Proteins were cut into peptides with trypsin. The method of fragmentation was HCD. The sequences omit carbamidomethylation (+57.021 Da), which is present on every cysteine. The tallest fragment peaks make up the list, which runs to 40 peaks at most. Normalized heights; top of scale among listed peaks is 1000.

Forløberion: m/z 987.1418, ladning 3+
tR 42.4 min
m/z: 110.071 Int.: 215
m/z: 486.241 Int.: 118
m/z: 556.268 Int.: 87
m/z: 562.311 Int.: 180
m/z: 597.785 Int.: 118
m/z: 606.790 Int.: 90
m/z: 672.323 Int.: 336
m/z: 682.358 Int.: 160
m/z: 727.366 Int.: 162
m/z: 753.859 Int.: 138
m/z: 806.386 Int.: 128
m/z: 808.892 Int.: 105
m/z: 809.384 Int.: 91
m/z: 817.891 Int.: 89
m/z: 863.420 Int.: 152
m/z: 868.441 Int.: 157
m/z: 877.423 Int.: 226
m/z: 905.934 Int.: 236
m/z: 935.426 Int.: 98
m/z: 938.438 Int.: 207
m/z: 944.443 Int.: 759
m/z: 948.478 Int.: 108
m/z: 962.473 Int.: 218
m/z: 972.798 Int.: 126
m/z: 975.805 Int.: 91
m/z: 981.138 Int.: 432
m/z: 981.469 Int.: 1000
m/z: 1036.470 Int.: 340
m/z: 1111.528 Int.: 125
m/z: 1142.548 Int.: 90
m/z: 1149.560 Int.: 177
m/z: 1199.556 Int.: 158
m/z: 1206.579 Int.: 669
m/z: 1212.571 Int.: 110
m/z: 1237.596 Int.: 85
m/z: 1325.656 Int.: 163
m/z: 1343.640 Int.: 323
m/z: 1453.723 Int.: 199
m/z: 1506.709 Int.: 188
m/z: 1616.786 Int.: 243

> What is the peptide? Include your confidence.
NTRNPVWNETLQYHGITEEDMQRK (prob. 99%)

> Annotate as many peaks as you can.
m/z 562.311: y4
m/z 806.386: y6
m/z 935.426: y7
m/z 1036.470: y8
m/z 1149.560: y9
m/z 1206.579: y10
m/z 1343.640: y11
m/z 672.323: y11++
m/z 1506.709: y12
m/z 753.859: y12++
m/z 817.891: y13++
m/z 1237.596: y20++
m/z 486.241: b4
m/z 682.358: b6
m/z 868.441: b7
m/z 1111.528: b9
m/z 556.268: b9++
m/z 1212.571: b10
m/z 606.790: b10++
m/z 1325.656: b11
m/z 1453.723: b12
m/z 727.366: b12++
m/z 1616.786: b13
m/z 808.892: b13++
m/z 877.423: b14++
m/z 905.934: b15++
m/z 962.473: b16++
m/z 1199.556: b20++
m/z 809.384: y13-NH3++
m/z 597.785: b10-H2O++
m/z 981.138: precursor-H2O+++
m/z 981.469: precursor-NH3+++
m/z 110.071: H immonium

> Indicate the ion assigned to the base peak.
m/z 981.469 is due to precursor-NH3+++, that is, the whole peptide after loss of ammonia.

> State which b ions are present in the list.
b4, b6, b7, b9, b10, b11, b12, b13, b14, b15, b16 and b20.

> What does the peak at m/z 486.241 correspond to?
For m/z 486.241, the assignment is b4: the first 4 residues (NTRN), charge 1+.